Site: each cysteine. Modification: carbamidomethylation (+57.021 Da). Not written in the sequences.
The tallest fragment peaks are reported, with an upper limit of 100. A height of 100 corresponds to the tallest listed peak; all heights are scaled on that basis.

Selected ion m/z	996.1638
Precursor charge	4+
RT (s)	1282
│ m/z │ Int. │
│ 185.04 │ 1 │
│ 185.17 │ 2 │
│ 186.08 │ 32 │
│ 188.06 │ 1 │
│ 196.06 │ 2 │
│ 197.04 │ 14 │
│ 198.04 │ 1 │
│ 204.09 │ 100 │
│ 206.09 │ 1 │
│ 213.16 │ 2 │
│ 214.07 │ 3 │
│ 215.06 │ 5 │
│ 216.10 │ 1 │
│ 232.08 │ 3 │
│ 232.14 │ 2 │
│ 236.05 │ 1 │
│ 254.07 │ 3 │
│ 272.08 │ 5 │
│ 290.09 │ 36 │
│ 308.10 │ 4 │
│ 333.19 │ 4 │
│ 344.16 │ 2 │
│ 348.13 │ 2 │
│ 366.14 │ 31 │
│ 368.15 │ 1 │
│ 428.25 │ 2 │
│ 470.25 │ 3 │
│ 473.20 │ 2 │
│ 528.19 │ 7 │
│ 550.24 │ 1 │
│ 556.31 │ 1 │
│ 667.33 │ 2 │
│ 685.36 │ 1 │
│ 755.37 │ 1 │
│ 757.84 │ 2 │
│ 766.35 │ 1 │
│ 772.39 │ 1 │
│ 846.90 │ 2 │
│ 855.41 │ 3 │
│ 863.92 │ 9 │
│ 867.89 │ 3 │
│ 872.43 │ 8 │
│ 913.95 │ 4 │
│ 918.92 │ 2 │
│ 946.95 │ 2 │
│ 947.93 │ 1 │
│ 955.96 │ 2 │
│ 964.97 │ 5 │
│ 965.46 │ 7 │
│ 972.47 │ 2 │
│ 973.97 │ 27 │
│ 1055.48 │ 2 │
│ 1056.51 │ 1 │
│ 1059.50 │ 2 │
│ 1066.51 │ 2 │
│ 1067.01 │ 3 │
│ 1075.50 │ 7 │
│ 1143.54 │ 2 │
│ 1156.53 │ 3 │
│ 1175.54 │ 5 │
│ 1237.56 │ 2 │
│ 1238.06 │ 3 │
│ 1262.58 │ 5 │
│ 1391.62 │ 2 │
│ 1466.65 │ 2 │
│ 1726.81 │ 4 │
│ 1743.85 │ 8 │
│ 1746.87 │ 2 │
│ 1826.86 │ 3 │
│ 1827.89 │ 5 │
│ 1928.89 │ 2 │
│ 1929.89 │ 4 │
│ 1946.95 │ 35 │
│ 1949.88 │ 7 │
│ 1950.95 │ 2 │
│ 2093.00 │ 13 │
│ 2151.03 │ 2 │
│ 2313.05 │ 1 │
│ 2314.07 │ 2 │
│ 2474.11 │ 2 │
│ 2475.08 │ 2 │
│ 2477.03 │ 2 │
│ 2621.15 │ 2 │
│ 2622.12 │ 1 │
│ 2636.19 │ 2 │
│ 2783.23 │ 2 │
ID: VLTNQESPYQN[Glycan:HexNAc4Hex6Fuc1NeuGc1]HTGR - 90%
PTMs: an N-glycan of composition HexNAc4Hex6Fuc1NeuGc1 on N11
Chemical formula: C158H253N29O89
Monoisotopic mass: 3980.6163 Da
Explained intensity: 70%
Bond coverage: 8 of 14
Neutral mass: 3980.626 Da
Assignments: oxonium HexNAc at 204.09, oxonium NeuGc-H2O at 290.09, Y1 at 1946.95, oxonium HexNAc-H2O at 186.08, oxonium HexHexNAc at 366.14, Y1²⁺ at 973.97, Y1+Fuc at 2093.00, Y0 at 1743.85, Y0²⁺ at 872.43, oxonium Hex2HexNAc at 528.19, Y2²⁺ at 1075.50, oxonium NeuGc at 308.10, y3 at 333.19, Y3²⁺ at 1156.53, y4 at 470.25, Y4²⁺ isotope at 1238.06, y2 at 232.14, y13-NH3²⁺ at 757.84, int TNQE at 473.20, Y5 at 2636.19, a2 at 185.17, int TNQ at 344.16, b2 at 213.16, y8 at 972.47, Y4 at 2474.11, b6-H2O at 667.33, b10-NH3 at 1143.54, y9 at 1059.50, b4 at 428.25, Y4²⁺ at 1237.56, b7-NH3 at 755.37, b5 at 556.31, b6 at 685.36, y13²⁺ at 766.35, b7 at 772.39, int TN at 216.10

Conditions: For digestion, trypsin was used. Acquisition: HCD on Q Exactive.